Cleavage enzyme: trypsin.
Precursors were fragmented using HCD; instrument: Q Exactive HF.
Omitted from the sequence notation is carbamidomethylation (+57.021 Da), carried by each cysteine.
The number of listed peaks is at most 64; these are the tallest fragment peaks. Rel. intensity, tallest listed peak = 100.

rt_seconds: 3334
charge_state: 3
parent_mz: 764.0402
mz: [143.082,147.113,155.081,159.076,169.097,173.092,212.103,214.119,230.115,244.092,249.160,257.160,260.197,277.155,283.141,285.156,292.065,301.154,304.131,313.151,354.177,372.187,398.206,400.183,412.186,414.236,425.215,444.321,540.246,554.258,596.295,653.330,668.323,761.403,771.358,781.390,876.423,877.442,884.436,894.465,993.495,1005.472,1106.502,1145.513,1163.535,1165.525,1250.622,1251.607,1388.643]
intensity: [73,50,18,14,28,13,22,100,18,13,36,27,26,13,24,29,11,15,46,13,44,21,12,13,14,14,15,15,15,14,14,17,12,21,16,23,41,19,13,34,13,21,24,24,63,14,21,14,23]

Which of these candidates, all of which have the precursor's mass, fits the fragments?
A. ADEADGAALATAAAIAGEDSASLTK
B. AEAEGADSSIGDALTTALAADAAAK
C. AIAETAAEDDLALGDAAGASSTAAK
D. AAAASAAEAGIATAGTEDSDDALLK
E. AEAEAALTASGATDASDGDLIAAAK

AAAASAAEAGIATAGTEDSDDALLK, candidate D. How many b and y ions does each candidate match? 1 for A, 2 for B, 1 for C, 15 for D and 1 for E.

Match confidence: 99%
Matched peaks:
b2	143.08
y1	147.11
internal AT-H2O	155.08
internal AS	159.08
internal AT	173.09
internal AAS-H2O	212.10
b3	214.12
internal AAS	230.12
a4	257.16
y2	260.20
b4	285.16
b5-H2O	354.18
b5	372.19
b6-H2O	425.22
y4	444.32
y13++	668.32
y7	761.40
b10	771.36
y8	876.42
b11	884.44
y9	1005.47
y10	1106.50
y11-H2O	1145.51
y11	1163.54
y14-H2O	1388.64